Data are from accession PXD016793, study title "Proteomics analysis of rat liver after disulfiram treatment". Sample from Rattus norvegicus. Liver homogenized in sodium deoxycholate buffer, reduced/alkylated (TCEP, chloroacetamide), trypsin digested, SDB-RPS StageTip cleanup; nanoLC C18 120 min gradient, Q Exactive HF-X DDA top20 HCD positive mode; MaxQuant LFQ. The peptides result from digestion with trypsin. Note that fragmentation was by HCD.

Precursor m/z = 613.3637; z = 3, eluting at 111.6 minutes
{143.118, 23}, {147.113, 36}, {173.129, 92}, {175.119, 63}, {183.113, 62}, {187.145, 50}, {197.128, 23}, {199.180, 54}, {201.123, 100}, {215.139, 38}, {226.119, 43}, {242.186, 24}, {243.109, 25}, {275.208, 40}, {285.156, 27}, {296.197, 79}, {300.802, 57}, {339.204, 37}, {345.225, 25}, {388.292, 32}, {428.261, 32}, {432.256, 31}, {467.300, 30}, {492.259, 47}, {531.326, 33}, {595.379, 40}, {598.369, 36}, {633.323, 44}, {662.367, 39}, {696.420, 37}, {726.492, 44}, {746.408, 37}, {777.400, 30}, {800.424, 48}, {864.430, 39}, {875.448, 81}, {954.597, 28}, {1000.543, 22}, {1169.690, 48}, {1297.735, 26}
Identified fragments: y1 at 147.113; y2 at 275.208; y3 at 388.292; y6 at 726.492; y8 at 954.597; y10 at 1169.690; y12 at 1297.735; b2 at 201.123; b2-H2O at 183.113; b3-H2O at 296.197; a2 at 173.129; int NGA at 243.109; int LNG at 285.156; int IPQ at 339.204; int PQLK at 467.300
Candidate peptides:
1) VTILNGASQDLIPQLKK: 99%
Calculated mass: 1837.0673 Da
Error: +1.1 ppm
Explained intensity: 41%
Bonds covered: 8 of 16
Taxon: Rattus norvegicus
Order taken from the database: V1-T2, I3-N5, G6-A7, S8-Q9, D10-L11, I12-Q14
Looks chimeric with: KFDEILEVSDGIM[Oxidation]VAR, 3+, precursor 613.32. Ions: y1 at 175.119; y3 at 345.225; y4 at 492.259; b5 at 633.323; y6 at 662.367; b6 at 746.408; y8 at 864.430; b7 at 875.448